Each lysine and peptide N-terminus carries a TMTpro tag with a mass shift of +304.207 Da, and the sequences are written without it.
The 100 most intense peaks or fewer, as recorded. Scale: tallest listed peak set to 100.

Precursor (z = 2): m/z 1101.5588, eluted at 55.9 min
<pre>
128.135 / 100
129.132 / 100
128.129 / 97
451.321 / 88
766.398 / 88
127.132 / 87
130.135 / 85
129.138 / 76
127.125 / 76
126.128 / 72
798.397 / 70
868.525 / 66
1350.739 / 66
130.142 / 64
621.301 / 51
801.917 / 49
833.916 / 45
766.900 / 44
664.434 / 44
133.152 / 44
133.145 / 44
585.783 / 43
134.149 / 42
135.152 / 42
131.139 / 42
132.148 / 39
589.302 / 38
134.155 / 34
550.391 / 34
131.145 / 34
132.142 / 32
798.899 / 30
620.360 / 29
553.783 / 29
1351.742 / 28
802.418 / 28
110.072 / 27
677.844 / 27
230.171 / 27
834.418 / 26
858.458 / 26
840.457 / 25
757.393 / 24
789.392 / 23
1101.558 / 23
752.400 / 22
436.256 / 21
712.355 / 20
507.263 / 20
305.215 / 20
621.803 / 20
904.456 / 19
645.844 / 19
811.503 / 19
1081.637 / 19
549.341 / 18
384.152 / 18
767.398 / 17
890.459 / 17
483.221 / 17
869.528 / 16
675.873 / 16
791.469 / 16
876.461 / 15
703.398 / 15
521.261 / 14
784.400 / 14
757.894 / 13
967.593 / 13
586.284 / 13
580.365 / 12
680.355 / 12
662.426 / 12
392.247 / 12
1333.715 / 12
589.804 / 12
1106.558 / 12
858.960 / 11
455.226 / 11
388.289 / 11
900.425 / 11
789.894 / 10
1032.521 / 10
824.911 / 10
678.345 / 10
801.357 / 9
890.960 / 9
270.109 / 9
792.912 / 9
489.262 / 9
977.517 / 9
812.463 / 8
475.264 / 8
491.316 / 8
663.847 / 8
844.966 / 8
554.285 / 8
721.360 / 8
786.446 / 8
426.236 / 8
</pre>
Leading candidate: MLLEYTDSSYDEK (probable)
Calculated mass: 2201.1059 Da; Explained intensity: 46%; Cleavages seen: 8 of 12; Protein: Glutathione S-transferase Mu 1 (Gstm1, P10649); Protein's organism: Mus musculus; Measured neutral mass: 2201.103 Da; Order taken from the database: Y5-D7, Y10-D11
Ions assigned:
126.128  reporter
127.125  reporter
127.132  reporter
128.129  reporter
128.135  reporter
129.132  reporter
129.138  reporter
130.135  reporter
130.142  reporter
131.139  reporter
131.145  reporter
132.142  reporter
132.148  reporter
133.145  reporter
133.152  reporter
134.149  reporter
134.155  reporter
135.152  reporter
305.215  intact tag
436.256  b1
451.321  y1
549.341  b2
580.365  y2
662.426  b3
791.469  b4
858.458  y4
1032.521  y6
1101.558  parent^2+

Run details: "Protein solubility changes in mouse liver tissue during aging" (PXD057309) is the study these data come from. The sample originates from Mus musculus. Sample details: run type: fraction series; material: liver; fraction: 40. Cleaved with trypsin. The measurements used Orbitrap Exploris 480 as the mass spectrometer and HCD for fragmentation.